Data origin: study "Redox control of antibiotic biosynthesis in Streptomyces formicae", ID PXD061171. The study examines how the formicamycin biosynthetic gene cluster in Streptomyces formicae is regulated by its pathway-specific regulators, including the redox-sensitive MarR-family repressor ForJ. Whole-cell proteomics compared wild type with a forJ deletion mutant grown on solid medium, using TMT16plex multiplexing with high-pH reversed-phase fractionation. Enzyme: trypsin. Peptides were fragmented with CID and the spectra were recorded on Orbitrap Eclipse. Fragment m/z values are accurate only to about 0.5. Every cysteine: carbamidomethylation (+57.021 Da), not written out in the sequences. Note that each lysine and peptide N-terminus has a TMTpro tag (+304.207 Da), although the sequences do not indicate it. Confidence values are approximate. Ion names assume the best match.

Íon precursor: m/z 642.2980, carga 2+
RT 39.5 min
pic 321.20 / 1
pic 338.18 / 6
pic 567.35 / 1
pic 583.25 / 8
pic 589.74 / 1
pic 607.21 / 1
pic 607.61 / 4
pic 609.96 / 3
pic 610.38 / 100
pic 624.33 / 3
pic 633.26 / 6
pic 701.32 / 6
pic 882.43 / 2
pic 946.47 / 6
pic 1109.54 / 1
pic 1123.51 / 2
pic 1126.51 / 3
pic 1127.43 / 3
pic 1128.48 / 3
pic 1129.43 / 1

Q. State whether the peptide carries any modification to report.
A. Reportable modification: yes; oxidation on M4.

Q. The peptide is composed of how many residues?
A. A total of 7 residues.

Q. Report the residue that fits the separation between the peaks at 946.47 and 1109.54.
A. Between the peaks lies a gap of 163.07, matching tyrosine (Y), for which the residue mass is 163.06.

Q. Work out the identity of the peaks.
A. {"338.18": "y2+", "701.32": "y5+", "583.25": "b2+", "946.47": "b5+", "1109.54": "b6+", "321.20": "y2-NH3+", "633.26": "p-H2O++"}

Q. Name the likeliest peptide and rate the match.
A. YDSM(+15.99)EYR
Match probability: 99%

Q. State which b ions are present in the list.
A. b2, b5 and b6.